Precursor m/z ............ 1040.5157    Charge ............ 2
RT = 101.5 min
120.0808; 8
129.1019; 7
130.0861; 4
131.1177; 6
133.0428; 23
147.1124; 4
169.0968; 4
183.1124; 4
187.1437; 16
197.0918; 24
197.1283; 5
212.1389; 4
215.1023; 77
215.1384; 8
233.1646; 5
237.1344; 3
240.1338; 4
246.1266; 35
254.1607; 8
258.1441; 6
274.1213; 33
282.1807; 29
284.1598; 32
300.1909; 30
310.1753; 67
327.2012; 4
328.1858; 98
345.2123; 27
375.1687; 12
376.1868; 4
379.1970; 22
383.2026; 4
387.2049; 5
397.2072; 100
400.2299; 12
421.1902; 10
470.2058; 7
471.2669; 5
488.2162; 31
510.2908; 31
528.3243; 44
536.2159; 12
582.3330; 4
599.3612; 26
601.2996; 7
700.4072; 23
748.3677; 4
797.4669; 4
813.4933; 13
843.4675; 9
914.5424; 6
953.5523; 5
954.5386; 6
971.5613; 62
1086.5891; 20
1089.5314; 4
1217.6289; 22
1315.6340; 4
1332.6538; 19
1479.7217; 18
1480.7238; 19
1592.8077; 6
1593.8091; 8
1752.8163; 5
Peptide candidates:
1) (+42.01)-ATLC(+57.02)LFDMDGTLTAPRQK: 0.99
Modifications: acetylation on the N-terminus and carbamidomethylation on C4
Molecular formula: C89H146N24O29S2
Error: +1.9 ppm
Share of listed intensity explained: 73%
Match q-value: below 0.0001
Ion assignments: y1+ +K at 147.1124, y4+ +PRQ at 528.3243, y5+ +A at 599.3612, y6+ +T at 700.4072, y7+ +L at 813.4933, y8+ +T at 914.5424, y9+ +G at 971.5613, y10+ +D at 1086.5891, y11+ +M at 1217.6289, y12+ +D at 1332.6538, y13+ +F at 1479.7217, y14+ +L at 1592.8077, b2+ +(+42.01)-AT at 215.1023, b3+ +L at 328.1858, b4+ +C(+57.02) at 488.2162, b5+ +L at 601.2996, b6+ +F at 748.3677, y1-H2O+ at 129.1019, y1-NH3+ at 130.0861, y2-NH3+ at 258.1441, y5-NH3+ at 582.3330, y9-H2O+ at 953.5523, y9-NH3+ at 954.5386, y12-NH3+ at 1315.6340, b2-H2O+ at 197.0918, b3-H2O+ at 310.1753, b4-H2O+ at 470.2058, a3+ at 300.1909, int(AP) at 169.0968, int(TL-CO) at 187.1437, int(TL-H2O) at 197.1283, int(TL) at 215.1384, int(LC(+57.02)-CO) at 246.1266, int(PR) at 254.1607, int(LC(+57.02)) at 274.1213, int(TLC(+57.02)) at 375.1687, int(LFD) at 376.1868, int(LC(+57.02)L) at 387.2049, int(C(+57.02)LF) at 421.1902, int(C(+57.02)LFD) at 536.2159, F immonium at 120.0808, C(cam) immonium at 133.0428, y13+ isotope at 1480.7238, y14+ isotope at 1593.8091

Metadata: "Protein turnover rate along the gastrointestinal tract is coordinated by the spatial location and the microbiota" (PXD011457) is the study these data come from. The biological source of the sample is Mus musculus. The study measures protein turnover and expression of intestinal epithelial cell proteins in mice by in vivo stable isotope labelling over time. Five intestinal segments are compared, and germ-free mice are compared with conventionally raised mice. Protein digestion was performed with trypsin. Precursor fragmentation: HCD.